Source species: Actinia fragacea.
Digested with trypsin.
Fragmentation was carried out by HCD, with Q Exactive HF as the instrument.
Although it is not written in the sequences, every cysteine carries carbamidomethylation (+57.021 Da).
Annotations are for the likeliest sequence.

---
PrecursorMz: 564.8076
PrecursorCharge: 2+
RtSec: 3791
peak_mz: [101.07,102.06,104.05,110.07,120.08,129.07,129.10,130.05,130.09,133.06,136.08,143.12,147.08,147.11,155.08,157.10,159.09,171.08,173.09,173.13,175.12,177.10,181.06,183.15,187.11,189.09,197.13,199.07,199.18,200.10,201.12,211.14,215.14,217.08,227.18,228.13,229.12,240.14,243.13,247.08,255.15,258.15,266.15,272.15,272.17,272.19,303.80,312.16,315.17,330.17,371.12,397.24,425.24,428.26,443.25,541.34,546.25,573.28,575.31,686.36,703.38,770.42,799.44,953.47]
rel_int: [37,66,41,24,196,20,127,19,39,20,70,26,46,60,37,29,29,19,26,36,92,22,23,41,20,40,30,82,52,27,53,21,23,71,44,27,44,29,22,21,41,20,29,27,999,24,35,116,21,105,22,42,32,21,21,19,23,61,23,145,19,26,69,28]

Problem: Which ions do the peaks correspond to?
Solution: 175.12 (y1+); 272.17 (y2+); 573.28 (y4+); 686.36 (y5+); 799.44 (y6+); 217.08 (b2+); 330.17 (b3+); 443.25 (b4+); 255.15 (y2-NH3+); 199.07 (b2-H2O+); 312.16 (b3-H2O+); 425.24 (b4-H2O+); 102.06 (a1+); 189.09 (a2+); 173.13 (int. SL-CO); 199.18 (int. LL-CO); 201.12 (int. SL); 227.18 (int. LL); 159.09 (Imm-W)

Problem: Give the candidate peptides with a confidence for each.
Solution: ESLLLWDPR
Estimated confidence: near certain, 99%
Other contenders: none in contention

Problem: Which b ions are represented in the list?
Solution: b2, b3 and b4.

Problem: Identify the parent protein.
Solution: Aminopeptidase (LOC116303662, A0A6P8IQB2, Actinia tenebrosa), residues 378 to 386.

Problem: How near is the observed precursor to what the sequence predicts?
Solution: The error is +2.8 ppm, given a calculated m/z of 564.8060.